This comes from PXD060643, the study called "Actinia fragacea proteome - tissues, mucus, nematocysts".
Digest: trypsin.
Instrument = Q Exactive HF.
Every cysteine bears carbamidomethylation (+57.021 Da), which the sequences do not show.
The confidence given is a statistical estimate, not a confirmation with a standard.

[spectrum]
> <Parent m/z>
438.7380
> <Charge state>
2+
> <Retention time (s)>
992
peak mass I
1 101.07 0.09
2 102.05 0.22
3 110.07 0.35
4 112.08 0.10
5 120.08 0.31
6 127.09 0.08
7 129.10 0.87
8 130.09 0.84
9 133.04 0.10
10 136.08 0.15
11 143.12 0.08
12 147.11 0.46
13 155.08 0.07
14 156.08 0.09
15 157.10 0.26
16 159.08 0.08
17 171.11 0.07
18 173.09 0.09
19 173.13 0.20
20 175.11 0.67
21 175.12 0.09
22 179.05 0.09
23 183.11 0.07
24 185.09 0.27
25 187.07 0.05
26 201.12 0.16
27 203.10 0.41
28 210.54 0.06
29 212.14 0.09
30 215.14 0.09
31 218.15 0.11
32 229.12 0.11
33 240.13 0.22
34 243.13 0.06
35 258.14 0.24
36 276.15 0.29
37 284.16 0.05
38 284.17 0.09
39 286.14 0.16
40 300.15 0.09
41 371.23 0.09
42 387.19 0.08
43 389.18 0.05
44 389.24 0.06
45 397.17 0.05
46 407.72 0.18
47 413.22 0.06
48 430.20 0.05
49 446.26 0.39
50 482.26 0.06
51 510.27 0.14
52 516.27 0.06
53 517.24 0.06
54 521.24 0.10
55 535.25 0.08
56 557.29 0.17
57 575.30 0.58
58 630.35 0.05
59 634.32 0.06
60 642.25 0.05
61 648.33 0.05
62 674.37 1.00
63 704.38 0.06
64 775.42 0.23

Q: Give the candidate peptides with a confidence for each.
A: TTVEGLEK
Certainty: very strong, 99%

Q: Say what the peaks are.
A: y6 (674.37); y1-H2O (129.10); y1-NH3 (130.09); a2 (175.11); y5 (575.30); y1 (147.11); b2 (203.10); y4 (446.26); y2 (276.15); b2-H2O (185.09); y2-H2O (258.14); y7 (775.42); immonium E (102.05); internal TV-CO (173.13); y5-H2O (557.29); internal VEG (286.14); internal TV (201.12); internal VE (229.12); internal EGL (300.15); y3-H2O (371.23); internal LE-CO (215.14); internal GL-CO (143.12); internal TVEG (387.19); internal EG-CO (159.08); internal GL (171.11); internal TV-H2O (183.11); y3 (389.24); internal LE (243.13); internal EG (187.07); b3-H2O (284.16)

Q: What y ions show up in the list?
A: y1, y2, y3, y4, y5, y6 and y7.

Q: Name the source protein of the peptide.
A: Microtubule-associated protein RP/EB family member 1-like (LOC116288783, A0A6P8H7L8, Actinia tenebrosa), residues 210 to 217.

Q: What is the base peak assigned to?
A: m/z 674.37 is due to y6, that is, the last 6 residues (VEGLEK), charge 1+.